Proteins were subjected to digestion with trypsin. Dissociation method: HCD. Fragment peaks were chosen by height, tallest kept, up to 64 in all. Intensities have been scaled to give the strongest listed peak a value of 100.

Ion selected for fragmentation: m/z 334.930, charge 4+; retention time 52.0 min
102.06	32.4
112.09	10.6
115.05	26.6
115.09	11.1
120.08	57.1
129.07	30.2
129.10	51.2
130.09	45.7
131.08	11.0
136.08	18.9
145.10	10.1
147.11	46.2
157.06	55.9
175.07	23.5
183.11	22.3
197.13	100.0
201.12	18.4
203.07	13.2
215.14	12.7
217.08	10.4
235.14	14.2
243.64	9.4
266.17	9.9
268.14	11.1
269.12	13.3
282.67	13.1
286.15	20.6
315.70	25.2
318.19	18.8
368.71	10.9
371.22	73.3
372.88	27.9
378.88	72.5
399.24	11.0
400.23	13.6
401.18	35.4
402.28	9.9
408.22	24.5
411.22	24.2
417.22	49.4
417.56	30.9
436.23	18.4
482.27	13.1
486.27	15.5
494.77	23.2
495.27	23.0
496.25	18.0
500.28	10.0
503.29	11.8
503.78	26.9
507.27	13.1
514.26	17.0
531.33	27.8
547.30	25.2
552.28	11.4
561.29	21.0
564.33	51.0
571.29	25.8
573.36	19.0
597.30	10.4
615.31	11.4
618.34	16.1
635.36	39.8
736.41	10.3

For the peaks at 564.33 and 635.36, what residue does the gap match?
Measured gap 71.03 versus residue mass 71.04: a match to alanine (A).

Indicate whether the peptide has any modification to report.
Modifications to report: none.

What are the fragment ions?
mz,ion
102.06,E immonium
112.09,R-NH3 immonium
120.08,F immonium
129.10,y1-H2O
130.09,y1-NH3
131.08,y2 2+
147.11,y1
175.07,a2
203.07,b2
282.67,y4 2+
318.19,y5 2+
368.71,y6 2+
378.88,y9 3+
399.24,internal-ERL
400.23,y3-NH3
401.18,internal-DER
500.28,internal-ERLT
547.30,y4-NH3
564.33,y4
618.34,y5-NH3
635.36,y5
736.41,y6

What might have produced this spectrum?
{"SDERLTAFRNK": 0.99}